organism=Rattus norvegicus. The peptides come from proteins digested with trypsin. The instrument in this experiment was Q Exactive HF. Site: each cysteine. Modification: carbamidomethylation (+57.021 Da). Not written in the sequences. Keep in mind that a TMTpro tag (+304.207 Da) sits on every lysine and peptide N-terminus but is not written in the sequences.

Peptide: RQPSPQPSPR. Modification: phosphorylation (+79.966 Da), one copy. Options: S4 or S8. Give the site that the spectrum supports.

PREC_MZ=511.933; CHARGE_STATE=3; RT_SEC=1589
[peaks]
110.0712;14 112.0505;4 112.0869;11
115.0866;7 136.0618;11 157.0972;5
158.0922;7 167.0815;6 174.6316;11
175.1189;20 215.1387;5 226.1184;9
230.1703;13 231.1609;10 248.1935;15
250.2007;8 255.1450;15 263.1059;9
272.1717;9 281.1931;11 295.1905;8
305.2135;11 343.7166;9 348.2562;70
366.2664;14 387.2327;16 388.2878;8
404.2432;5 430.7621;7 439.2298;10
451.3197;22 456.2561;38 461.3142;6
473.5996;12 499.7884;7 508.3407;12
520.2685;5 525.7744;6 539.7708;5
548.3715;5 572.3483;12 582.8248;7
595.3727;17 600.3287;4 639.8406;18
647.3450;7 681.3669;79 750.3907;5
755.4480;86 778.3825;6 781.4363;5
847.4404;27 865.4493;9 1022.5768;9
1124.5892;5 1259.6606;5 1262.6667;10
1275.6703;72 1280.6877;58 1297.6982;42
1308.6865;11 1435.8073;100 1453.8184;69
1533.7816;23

y4 at 456.2561, b6 2+ at 539.7708 and y6 at 681.3669 will fit S4 but will not fit S8. The site turns out to be S4: RQPS[+79.9663]PQPSPR.

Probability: 99%
Assigned peaks: 755.4480 -> b4-H3PO4, 681.3669 -> y6, 456.2561 -> y4, 847.4404 -> y8-H3PO4, 1533.7816 -> p, 175.1189 -> y1, 255.1450 -> y2-NH3, 572.3483 -> b2-NH3, 305.2135 -> whole tag, 112.0869 -> imm R-NH3, 231.1609 -> b1 2+, 439.2298 -> y4-NH3, 272.1717 -> y2, 343.7166 -> b3 2+, 295.1905 -> b2 2+, 582.8248 -> b8-H3PO4 2+, 158.0922 -> y1-NH3, 461.3142 -> b1, 750.3907 -> y7-H3PO4, 539.7708 -> b6 2+